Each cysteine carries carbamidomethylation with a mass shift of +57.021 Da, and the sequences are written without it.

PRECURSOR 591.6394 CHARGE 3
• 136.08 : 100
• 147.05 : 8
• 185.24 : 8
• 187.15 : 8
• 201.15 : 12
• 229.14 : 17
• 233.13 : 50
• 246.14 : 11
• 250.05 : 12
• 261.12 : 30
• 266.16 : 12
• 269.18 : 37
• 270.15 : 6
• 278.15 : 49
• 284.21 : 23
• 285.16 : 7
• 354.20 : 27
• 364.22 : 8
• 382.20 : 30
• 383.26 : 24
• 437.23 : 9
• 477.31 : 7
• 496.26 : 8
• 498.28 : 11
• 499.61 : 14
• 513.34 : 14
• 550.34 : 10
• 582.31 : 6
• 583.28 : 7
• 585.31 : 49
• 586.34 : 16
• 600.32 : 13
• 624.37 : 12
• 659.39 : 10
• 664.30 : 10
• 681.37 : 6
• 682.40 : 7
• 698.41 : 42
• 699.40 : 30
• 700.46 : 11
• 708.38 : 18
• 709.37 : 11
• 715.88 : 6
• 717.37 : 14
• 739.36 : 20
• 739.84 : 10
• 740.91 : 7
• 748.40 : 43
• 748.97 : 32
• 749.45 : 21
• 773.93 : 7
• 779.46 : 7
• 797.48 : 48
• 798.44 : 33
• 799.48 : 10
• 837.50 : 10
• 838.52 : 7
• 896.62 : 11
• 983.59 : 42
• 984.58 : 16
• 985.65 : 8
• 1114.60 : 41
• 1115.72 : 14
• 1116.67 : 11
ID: YNPGNIMSVVISDVHK (almost certain, 99%)
Modifications: none; Monoisotopic mass: 1771.8927 Da; Matched intensity: 52%; Backbone bonds with an ion: 11 of 15; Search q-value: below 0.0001; Precursor neutral mass: 1771.896 Da; Residues the ladder does not order: Y1-N2, P3-I6
What each peak is: immonium Y (136.08), y5 (585.31), b2 (278.15), y7 (797.48), y14^2 (748.40), y6 (698.41), y9 (983.59), y10 (1114.60), b2-NH3 (261.12), y3 (383.26), y2 (284.21), y5+i (586.34), y9+i (984.58), y14^3 (499.61), y10+i (1115.72), y2-H2O (266.16), a2 or y4^2 (250.05), y4 (498.28), y8 (896.62), b6 (659.39), y1 (147.05), y7-H2O (779.46), y6-NH3 (681.37)

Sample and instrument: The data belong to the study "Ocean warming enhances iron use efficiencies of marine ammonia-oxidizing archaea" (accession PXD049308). Derived from Nitrosopumilus maritimus SCM1. Experimental condition: strain: SCM1; material: whole cells; medium: trace metal clean medium with 1 mM ammonia. Digest: trypsin. Note that the instrument was Orbitrap Fusion. The fragment scans are low resolution (about ±0.5 m/z).